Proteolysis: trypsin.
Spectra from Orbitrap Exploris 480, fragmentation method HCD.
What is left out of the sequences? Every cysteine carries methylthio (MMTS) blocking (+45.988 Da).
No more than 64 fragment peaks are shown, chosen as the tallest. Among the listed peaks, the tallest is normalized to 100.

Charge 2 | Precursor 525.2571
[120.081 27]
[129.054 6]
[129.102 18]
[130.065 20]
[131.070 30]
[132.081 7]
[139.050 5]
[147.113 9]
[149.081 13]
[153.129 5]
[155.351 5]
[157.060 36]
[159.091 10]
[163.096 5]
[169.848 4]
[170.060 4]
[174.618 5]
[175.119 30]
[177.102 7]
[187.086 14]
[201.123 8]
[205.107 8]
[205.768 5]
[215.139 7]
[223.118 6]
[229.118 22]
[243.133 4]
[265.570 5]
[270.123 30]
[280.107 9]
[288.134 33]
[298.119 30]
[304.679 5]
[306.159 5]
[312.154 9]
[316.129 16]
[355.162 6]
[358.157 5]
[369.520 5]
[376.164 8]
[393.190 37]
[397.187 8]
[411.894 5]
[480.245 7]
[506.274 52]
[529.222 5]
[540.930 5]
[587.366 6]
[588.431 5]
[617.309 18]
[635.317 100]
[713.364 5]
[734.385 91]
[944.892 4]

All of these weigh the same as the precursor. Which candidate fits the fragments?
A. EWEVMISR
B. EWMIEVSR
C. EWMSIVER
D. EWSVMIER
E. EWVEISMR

E, peptide EWVEISMR. Matched ions (b and y): 4 for A, 3 for B, 3 for C, 3 for D and 7 for E.

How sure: 0.99
Assignments:
| m/z | ion |
|---|---|
| 159.091 | Imm-W |
| 175.119 | y1 |
| 201.123 | IS internal |
| 215.139 | EI-CO internal |
| 229.118 | VE internal |
| 243.133 | EI internal |
| 288.134 | a2 |
| 298.119 | b2-H2O |
| 306.159 | y2 |
| 316.129 | b2 |
| 376.164 | y3-NH3 |
| 393.190 | y3 |
| 397.187 | b3-H2O |
| 506.274 | y4 |
| 617.309 | y5-H2O |
| 635.317 | y5 |
| 734.385 | y6 |